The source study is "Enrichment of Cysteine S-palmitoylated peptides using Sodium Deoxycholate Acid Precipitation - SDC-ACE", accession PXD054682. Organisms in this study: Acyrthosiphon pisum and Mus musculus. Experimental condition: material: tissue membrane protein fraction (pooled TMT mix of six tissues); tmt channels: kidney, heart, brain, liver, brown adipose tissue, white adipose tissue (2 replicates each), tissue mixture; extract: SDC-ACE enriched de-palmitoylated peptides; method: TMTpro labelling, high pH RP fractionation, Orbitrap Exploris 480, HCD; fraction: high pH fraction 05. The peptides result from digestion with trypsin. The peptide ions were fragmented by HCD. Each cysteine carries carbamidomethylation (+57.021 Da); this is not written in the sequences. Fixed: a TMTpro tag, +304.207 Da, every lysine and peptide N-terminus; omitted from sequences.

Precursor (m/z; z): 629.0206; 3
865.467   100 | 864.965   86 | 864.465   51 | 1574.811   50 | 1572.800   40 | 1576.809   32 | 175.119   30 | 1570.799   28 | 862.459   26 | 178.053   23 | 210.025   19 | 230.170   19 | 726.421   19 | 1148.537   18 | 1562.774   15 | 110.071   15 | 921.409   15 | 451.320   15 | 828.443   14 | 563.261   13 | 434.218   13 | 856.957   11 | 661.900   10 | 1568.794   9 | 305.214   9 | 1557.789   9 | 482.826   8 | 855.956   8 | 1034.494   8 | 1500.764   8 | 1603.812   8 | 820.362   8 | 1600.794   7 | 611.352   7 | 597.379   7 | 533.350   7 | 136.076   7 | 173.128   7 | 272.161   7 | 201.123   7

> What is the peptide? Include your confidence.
{"KNLTQEEMQR": 0.99}

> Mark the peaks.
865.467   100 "?" | 864.965   86 "?" | 864.465   51 "?" | 1574.811   50 "?" | 1572.800   40 "?" | 1576.809   32 "?" | 175.119   30 "y1" | 1570.799   28 "?" | 862.459   26 "?" | 178.053   23 "?" | 210.025   19 "?" | 230.170   19 "?" | 726.421   19 "b7++" | 1148.537   18 "y9" | 1562.774   15 "?" | 110.071   15 "?" | 921.409   15 "y7" | 451.320   15 "?" | 828.443   14 "?" | 563.261   13 "y4" | 434.218   13 "y3" | 856.957   11 "?" | 661.900   10 "b6++" | 1568.794   9 "?" | 305.214   9 "cleaved tag" | 1557.789   9 "?" | 482.826   8 "b3++" | 855.956   8 "?" | 1034.494   8 "y8" | 1500.764   8 "?" | 1603.812   8 "?" | 820.362   8 "y6" | 1600.794   7 "?" | 611.352   7 "?" | 597.379   7 "b5++" | 533.350   7 "b4++" | 136.076   7 "?" | 173.128   7 "?" | 272.161   7 "?" | 201.123   7 "?"

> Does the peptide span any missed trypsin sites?
1 left uncut: after K1.